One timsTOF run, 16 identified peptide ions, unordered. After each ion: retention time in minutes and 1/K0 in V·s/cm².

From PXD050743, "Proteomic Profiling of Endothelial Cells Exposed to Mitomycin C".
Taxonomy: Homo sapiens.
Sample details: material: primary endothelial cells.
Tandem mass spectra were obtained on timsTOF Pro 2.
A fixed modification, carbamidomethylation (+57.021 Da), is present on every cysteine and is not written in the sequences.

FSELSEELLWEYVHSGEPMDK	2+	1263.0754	55.8	1.418
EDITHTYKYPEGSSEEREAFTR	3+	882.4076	18.9	1.035
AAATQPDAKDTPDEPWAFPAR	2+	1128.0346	32.2	1.221
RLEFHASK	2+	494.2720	8.5	0.845
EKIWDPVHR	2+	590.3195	17.0	0.901
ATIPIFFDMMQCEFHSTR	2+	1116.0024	60.5	1.336
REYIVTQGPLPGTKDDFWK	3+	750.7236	37.4	0.926
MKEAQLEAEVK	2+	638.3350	14.0	0.956
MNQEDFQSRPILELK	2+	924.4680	34.3	1.157
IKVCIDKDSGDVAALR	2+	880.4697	23.9	1.188
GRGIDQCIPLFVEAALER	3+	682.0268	57.6	0.856
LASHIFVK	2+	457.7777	16.3	0.841
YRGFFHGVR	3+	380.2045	15.0	0.734
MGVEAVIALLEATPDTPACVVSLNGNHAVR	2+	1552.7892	61.9	1.514
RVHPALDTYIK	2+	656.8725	17.4	0.957
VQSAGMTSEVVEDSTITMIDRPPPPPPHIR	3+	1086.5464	45.1	1.234